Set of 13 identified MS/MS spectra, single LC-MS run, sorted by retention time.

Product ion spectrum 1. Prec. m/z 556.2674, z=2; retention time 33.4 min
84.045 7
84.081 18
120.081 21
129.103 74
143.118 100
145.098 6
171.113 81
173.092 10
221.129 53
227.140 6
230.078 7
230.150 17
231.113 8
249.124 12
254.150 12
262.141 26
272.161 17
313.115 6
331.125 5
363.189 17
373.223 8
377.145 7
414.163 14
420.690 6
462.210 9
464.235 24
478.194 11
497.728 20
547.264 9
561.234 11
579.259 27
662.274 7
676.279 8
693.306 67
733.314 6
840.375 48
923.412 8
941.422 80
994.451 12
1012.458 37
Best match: VATFNDTTKD
How sure: confident, 99%
Modified residues: none; Elemental formula: C47H74N12O19; Precursor mass error: +0.8 ppm
Peak identities:
Imm-K-17: 84.081
Imm-F: 120.081
a2: 143.118
int(AT-28): 145.098
b2: 171.113
int(AT): 173.092
int(TF-28): 221.129
int(ND): 230.078
int(TK): 230.150
int(TF-18): 231.113
int(TF): 249.124
b3-18: 254.150
y2: 262.141
b3: 272.161
int(NDT-18): 313.115
int(NDT): 331.125
y3: 363.189
int(FND): 377.145
y7^2+: 420.690
y8-18^2+: 462.210
y4: 464.235
int(TFND): 478.194
y9-18^2+: 497.728
prec-18^2+: 547.264
y5: 579.259
y6-17: 676.279
y6: 693.306
y7: 840.375
y8-18: 923.412
y8: 941.422
y9-18: 994.451
y9: 1012.458

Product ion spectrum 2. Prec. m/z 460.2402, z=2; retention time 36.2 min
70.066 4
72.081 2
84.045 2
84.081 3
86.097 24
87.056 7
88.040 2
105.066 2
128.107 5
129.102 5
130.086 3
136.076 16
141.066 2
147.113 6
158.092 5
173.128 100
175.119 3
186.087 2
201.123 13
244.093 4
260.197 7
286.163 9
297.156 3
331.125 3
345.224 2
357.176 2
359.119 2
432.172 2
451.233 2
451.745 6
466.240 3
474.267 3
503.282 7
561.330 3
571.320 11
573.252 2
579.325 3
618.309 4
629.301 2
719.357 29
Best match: SITDNELK
How sure: confident, 99%
Modified residues: none; Elemental formula: C38H66N10O16; Precursor mass error: +0.0 ppm
Peak identities:
Imm-E-18: 84.045
Imm-K-17: 84.081
Imm-L/I: 86.097
Imm-N: 87.056
Imm-D: 88.040
y1-18: 129.102
y1-17: 130.086
y1: 147.113
a2: 173.128
b2: 201.123
int(NE): 244.093
y2: 260.197
int(TDN): 331.125
int(NEL): 357.176
int(DNE): 359.119
prec-18^2+: 451.233
y4: 503.282
y5: 618.309
y6: 719.357

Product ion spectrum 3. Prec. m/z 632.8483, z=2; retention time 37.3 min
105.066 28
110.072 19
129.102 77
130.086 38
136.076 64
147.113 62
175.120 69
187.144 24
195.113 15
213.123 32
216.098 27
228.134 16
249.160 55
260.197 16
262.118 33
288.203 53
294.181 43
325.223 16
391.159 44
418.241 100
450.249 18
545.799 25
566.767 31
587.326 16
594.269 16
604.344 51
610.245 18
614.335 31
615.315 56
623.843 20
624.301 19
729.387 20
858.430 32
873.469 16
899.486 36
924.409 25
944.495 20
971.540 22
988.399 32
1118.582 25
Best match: TIDRKDEIFK
How sure: probable, 90%
Modified residues: none; Elemental formula: C56H93N15O18; Precursor mass error: -0.2 ppm
Peak identities:
y1-18: 129.102
y1-17: 130.086
y1: 147.113
a2: 187.144
y2: 294.181
prec-18^2+: 623.843
b6: 729.387
b7: 858.430
b9: 1118.582

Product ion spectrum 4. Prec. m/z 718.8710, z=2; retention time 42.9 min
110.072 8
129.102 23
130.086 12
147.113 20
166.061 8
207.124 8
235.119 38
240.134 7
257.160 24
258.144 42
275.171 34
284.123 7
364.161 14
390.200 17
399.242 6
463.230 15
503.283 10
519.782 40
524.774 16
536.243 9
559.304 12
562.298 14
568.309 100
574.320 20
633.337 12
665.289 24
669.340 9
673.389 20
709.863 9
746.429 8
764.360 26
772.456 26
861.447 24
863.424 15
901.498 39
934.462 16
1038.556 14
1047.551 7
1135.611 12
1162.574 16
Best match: VSDPHEVVALDQK
How sure: confident, 99%
Modified residues: none; Elemental formula: C62H101N17O22; Precursor mass error: -2.3 ppm
Peak identities:
Imm-H: 110.072
y1-18: 129.102
y1-17: 130.086
y1: 147.113
int(PH-28): 207.124
int(PH): 235.119
y2-18: 257.160
y2-17: 258.144
y2: 275.171
b3-18: 284.123
int(PHE): 364.161
y3: 390.200
int(PHEV): 463.230
y4: 503.283
y9^2+: 519.782
b5: 536.243
y10-18^2+: 559.304
int(PHEVV): 562.298
y10^2+: 568.309
y5: 574.320
int(PHEVVA): 633.337
b6: 665.289
y12^2+: 669.340
y6: 673.389
prec-18^2+: 709.863
b7: 764.360
y7: 772.456
b8: 863.424
y8: 901.498
b9: 934.462
y9: 1038.556
b10: 1047.551
y10: 1135.611
b11: 1162.574

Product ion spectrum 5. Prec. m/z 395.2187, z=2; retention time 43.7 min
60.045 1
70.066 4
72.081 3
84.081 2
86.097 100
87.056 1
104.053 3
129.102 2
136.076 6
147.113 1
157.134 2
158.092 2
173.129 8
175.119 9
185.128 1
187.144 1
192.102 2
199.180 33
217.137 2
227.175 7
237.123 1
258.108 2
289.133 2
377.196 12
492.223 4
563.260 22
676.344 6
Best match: LLADAMR
How sure: confident, 99%
Modified residues: none; Elemental formula: C33H60N10O10S; Precursor mass error: +1.8 ppm
Peak identities:
Imm-L/I: 86.097
Imm-M: 104.053
int(LA-28): 157.134
y1-17: 158.092
y1: 175.119
int(LA): 185.128
a2: 199.180
b2: 227.175
int(ADA): 258.108
y2-17: 289.133
y3: 377.196
y4: 492.223
y5: 563.260
y6: 676.344

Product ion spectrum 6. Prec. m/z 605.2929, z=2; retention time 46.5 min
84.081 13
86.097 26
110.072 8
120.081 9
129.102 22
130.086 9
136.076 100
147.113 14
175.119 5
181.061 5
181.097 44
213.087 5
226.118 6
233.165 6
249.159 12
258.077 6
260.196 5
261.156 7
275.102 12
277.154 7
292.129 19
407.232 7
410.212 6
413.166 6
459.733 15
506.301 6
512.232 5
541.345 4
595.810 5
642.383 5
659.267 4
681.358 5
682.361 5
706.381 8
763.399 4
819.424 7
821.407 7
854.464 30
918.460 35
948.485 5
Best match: YQPDAEVM[+15.9949]LK
How sure: confident, 99%
Modified residues: oxidation on M8; Elemental formula: C53H84N12O18S; Precursor mass error: -2.9 ppm
Peak identities:
Imm-K-17: 84.081
Imm-L/I: 86.097
y1-18: 129.102
y1-17: 130.086
Imm-Y: 136.076
y1: 147.113
int(PD): 213.087
int(QP): 226.118
y2: 260.196
b2-17: 275.102
b2: 292.129
y3: 407.232
int(PDAE): 413.166
y8^2+: 459.733
y4: 506.301
int(PDAEV): 512.232
y6-64: 642.383
int(PDAEVM[+15.9949]): 659.267
y6: 706.381
y7: 821.407
y8-64: 854.464
y8: 918.460

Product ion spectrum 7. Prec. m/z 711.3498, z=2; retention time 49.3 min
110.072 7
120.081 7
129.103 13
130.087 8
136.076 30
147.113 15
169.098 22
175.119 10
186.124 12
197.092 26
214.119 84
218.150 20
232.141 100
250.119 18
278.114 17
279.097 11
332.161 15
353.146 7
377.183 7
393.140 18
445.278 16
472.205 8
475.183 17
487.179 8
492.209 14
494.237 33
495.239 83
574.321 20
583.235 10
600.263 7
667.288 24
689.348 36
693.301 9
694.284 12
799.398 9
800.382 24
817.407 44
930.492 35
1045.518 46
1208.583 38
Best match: VNYDIQDENIAK
How sure: confident, 99%
Modified residues: none; Elemental formula: C61H96N16O23; Precursor mass error: +1.1 ppm
Peak identities:
y1-18: 129.103
y1-17: 130.087
Imm-Y: 136.076
y1: 147.113
a2: 186.124
b2-17: 197.092
b2: 214.119
y2: 218.150
int(NY-28): 250.119
int(NY): 278.114
int(YD): 279.097
b3: 377.183
int(NYD): 393.140
y4: 445.278
int(DIQD): 472.205
b4-17: 475.183
int(QDEN): 487.179
b4: 492.209
y5: 574.321
y6: 689.348
y7-18: 799.398
y7-17: 800.382
y7: 817.407
y8: 930.492
y9: 1045.518
y10: 1208.583

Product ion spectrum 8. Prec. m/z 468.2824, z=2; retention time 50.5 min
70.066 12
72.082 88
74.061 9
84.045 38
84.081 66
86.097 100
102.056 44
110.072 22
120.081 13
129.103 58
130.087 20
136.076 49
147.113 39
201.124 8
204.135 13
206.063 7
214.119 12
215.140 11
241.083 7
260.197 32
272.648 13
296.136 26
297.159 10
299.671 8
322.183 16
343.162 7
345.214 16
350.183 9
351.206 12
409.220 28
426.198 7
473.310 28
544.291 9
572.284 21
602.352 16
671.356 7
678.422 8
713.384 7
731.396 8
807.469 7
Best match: KELTIFGK
How sure: confident, 99%
Modified residues: none; Elemental formula: C44H74N10O12; Precursor mass error: +1.6 ppm
Peak identities:
Imm-T: 74.061
Imm-E-18: 84.045
Imm-K-17: 84.081
Imm-L/I: 86.097
Imm-E: 102.056
Imm-F: 120.081
y1-18: 129.103
y1-17: 130.087
y1: 147.113
y2: 204.135
y3: 351.206
y6: 678.422
y7: 807.469

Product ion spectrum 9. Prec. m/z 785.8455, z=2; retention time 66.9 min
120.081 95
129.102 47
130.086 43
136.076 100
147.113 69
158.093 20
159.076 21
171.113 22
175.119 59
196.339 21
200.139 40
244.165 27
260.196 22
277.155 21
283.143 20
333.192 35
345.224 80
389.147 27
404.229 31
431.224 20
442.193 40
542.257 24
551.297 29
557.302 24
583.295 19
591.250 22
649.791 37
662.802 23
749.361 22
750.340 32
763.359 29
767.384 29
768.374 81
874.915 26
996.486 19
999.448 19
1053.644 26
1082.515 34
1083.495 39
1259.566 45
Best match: LC[+57.0215]DVADFSDWTNK
How sure: probable, 90%
Modified residues: carbamidomethylation on C2; Elemental formula: C68H99N17O24S; Precursor mass error: -0.3 ppm
Peak identities:
Imm-F: 120.081
y1-18: 129.102
y1-17: 130.086
y1: 147.113
b3: 389.147
y6: 750.340
y9: 1083.495

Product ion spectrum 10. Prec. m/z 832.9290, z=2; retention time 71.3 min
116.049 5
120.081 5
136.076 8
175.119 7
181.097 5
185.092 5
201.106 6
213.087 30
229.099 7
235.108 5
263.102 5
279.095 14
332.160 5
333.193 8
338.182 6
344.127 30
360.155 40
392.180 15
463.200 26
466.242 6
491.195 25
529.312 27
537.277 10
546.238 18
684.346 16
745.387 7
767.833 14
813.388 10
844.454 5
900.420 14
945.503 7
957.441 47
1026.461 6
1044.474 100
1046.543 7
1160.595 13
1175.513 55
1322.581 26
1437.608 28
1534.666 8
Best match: YDIINTTVTDPVWK
How sure: confident, 99%
Modified residues: none; Elemental formula: C77H117N17O24; Precursor mass error: -1.4 ppm
Peak identities:
Imm-Y: 136.076
b2: 279.095
y2: 333.193
b3: 392.180
y4: 529.312
y6: 745.387
y7: 844.454
y8: 945.503
y9: 1046.543
y10: 1160.595
Probably mixed in: MPDFMSGSEFAQYR/2 at m/z 833.35, with y1 175.119, b2 229.099, y2 338.182, b3 344.127, y3 466.242, b4 491.195, y4 537.277, y5 684.346, y6 813.388, y7 900.420, y8 957.441, y9 1044.474, y10 1175.513, y11 1322.581, y12 1437.608, y13 1534.666

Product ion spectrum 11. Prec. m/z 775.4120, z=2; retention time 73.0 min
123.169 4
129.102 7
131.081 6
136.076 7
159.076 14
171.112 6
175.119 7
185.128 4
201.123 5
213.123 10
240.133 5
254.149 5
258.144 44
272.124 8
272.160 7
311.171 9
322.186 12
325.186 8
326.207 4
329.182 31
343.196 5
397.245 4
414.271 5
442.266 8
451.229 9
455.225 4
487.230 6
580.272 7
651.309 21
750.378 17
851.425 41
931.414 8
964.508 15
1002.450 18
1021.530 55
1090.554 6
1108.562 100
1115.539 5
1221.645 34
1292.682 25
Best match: SAVALSGLTVAEEFR
How sure: confident, 99%
Modified residues: none; Elemental formula: C68H112N18O23; Precursor mass error: -3.4 ppm
Peak identities:
a2: 131.081
b2: 159.076
int(AV): 171.112
y1: 175.119
int(AL): 185.128
int(LS): 201.123
b3-18: 240.133
int(ALS-18): 254.149
b3: 258.144
int(ALS): 272.160
b4-18: 311.171
y2: 322.186
b4: 329.182
a5: 414.271
b5: 442.266
y3: 451.229
y4: 580.272
y5: 651.309
y6: 750.378
y7: 851.425
y8: 964.508
y9: 1021.530
y10-18: 1090.554
y10: 1108.562
y11: 1221.645
y12: 1292.682

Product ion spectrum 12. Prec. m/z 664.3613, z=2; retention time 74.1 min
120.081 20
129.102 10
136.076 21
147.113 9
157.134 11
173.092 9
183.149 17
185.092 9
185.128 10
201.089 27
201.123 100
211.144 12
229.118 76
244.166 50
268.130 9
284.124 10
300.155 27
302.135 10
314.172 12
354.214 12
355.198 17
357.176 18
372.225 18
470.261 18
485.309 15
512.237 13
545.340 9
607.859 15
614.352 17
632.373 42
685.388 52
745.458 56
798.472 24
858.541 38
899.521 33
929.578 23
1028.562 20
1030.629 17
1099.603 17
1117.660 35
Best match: DLAETIAELQPK
How sure: confident, 99%
Modified residues: none; Elemental formula: C58H98N14O21; Precursor mass error: +3.7 ppm
Peak identities:
y1-18: 129.102
y1: 147.113
int(LA-28): 157.134
int(AE-28): 173.092
int(LA): 185.128
int(AE): 201.089
a2: 201.123
b2: 229.118
y2: 244.166
int(AET-18): 284.124
b3: 300.155
int(AET): 302.135
int(LAE): 314.172
y3-18: 354.214
y3-17: 355.198
y3: 372.225
y4: 485.309
b5-18: 512.237
y5: 614.352
y6: 685.388
y7: 798.472
y8: 899.521
y9: 1028.562
y10: 1099.603
Probably mixed in: LPSTAILSSIVAR/2 at m/z 664.40, with b2 211.144, b5 470.261, y5 545.340, y6 632.373, y7 745.458, y8 858.541, y9 929.578, y10 1030.629, y11 1117.660

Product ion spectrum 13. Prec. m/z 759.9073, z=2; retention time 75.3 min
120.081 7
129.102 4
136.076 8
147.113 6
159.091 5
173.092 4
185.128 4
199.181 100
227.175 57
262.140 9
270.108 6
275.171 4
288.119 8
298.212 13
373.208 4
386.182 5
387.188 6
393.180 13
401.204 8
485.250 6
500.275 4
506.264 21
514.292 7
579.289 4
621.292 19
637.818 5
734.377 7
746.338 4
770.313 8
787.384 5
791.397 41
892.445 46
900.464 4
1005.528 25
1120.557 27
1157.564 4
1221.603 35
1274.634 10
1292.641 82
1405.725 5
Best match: IIATDLTGLDLMDK
How sure: confident, 99%
Modified residues: none; Elemental formula: C66H115N15O23S; Precursor mass error: -0.7 ppm
Peak identities:
y1-18: 129.102
y1: 147.113
int(AT): 173.092
int(IA): 185.128
a2: 199.181
b2: 227.175
y2: 262.140
int(ATD-18): 270.108
int(ATD): 288.119
b3: 298.212
int(DLTG): 387.188
y3: 393.180
int(IATD): 401.204
y4: 506.264
b5: 514.292
y5: 621.292
y12-18^2+: 637.818
y6: 734.377
y7: 791.397
y8: 892.445
y9: 1005.528
y10: 1120.557
y11: 1221.603
y12-18: 1274.634
y12: 1292.641
y13: 1405.725

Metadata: The sample was obtained from Segatella baroniae B14. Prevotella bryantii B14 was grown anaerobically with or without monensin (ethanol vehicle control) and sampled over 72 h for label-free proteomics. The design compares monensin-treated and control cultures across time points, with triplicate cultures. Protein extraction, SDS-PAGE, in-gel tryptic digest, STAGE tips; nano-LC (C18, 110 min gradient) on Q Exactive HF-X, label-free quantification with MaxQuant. The protein sample was treated with trypsin for digestion. Acquired with HCD fragmentation.